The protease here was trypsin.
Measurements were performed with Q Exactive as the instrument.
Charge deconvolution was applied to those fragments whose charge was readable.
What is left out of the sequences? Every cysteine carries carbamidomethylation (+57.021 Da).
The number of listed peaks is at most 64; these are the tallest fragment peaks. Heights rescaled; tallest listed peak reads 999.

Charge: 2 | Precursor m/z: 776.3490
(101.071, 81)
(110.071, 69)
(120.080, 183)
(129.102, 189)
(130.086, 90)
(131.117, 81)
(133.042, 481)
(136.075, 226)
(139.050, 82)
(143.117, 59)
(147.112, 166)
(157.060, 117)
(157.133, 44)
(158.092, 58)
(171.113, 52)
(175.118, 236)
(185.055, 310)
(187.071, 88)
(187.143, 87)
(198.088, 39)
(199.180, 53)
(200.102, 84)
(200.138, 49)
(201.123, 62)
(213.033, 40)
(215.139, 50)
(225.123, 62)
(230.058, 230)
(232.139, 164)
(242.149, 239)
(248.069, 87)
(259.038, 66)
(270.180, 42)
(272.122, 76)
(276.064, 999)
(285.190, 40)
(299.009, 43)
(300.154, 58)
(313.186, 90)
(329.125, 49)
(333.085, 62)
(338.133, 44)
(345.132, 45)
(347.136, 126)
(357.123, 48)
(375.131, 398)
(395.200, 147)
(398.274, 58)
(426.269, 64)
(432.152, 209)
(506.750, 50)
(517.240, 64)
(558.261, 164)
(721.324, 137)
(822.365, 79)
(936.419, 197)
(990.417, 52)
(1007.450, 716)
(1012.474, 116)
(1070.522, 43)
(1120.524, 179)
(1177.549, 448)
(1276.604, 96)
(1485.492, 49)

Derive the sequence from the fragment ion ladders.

Converting the precursor at m/z 776.3490 (2+) to neutral mass gives 1550.683 Da.

y series (read from the C-terminus; start 19.018, water plus a proton):
y1 175.118: +156.100 = R
y2 232.139: +57.021 = G
y3 395.200: +163.061 = Y
y4 558.261: +163.061 = Y
y5 721.324: +163.063 = Y
y6 822.365: +101.041 = T
y7 936.419: +114.054 = N
y8 1007.450: +71.031 = A
y9 1120.524: +113.074 = L/I
y10 1177.549: +57.025 = G
Step from the final y ion to the whole peptide (MH+): 374.14 = residues left unassigned

Reading from the N-terminal end, the b series starts at a proton (1.007):
b2 276.064: +275.057 = a gap consistent with C(+57.02) + D
b3 375.131: +99.067 = V
b4 432.152: +57.021 = G

Partial sequence: [275.057]VGLANTYYYGR. Leu and Ile weigh the same, so both are written L.

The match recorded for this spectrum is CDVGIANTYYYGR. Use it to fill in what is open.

The gap of 275.057 is C[+57.0215]D, calculated 275.058.
The peptide's calculated mass is 1550.682 Da.

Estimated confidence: almost certain
Fragment matches: [(133.042, "a1"), (136.075, "immonium Y"), (143.117, "internal GI-CO"), (158.092, "y1-NH3"), (171.113, "internal GI"), (175.118, "y1"), (232.139, "y2"), (242.149, "internal GIA"), (248.069, "a2"), (270.180, "internal VGI"), (272.122, "internal DVG"), (276.064, "b2"), (347.136, "a3"), (357.123, "b3-H2O"), (375.131, "b3"), (395.200, "y3"), (432.152, "b4"), (558.261, "y4"), (721.324, "y5"), (822.365, "y6"), (936.419, "y7"), (990.417, "y8-NH3"), (1007.450, "y8"), (1120.524, "y9"), (1177.549, "y10")]